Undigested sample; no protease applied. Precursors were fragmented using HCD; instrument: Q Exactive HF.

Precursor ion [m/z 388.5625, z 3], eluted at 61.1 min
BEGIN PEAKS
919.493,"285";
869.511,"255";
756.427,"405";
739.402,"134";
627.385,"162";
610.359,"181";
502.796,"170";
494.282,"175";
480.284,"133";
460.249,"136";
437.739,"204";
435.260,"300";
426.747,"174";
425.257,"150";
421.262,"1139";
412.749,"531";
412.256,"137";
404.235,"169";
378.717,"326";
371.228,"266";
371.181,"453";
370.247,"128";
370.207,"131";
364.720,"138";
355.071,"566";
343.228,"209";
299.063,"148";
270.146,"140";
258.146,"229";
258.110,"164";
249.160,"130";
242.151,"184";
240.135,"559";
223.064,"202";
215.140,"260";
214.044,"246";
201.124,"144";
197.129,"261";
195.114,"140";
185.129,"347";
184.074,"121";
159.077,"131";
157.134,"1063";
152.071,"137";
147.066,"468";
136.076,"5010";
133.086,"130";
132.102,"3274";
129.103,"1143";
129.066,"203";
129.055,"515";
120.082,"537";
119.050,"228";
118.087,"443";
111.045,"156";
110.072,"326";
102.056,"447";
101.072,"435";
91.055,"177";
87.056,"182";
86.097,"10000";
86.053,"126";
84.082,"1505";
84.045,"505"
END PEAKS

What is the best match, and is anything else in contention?
KEKLQEIYL - confident, 98%

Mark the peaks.
| m/z | ion |
|---|---|
| 84.045 | imm E-18 |
| 84.082 | imm K-17 |
| 86.097 | imm L/I |
| 101.072 | imm Q |
| 102.056 | imm E |
| 132.102 | y(1) |
| 136.076 | imm Y |
| 240.135 | b(2)-18 |
| 242.151 | internal LQ |
| 258.110 | internal QE |
| 258.146 | b(2) |
| 370.207 | b(6)-17^2 |
| 370.247 | internal KLQ |
| 371.228 | internal EKL |
| 378.717 | b(6)^2 |
| 426.747 | b(7)-17^2 |
| 435.260 | b(7)^2 |
| 610.359 | b(5)-17 |
| 627.385 | b(5) |
| 739.402 | b(6)-17 |
| 756.427 | b(6) |
| 869.511 | b(7) |

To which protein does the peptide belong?
Uncharacterized protein CXorf38 (CXorf38, Q8TB03), residues 248 to 256.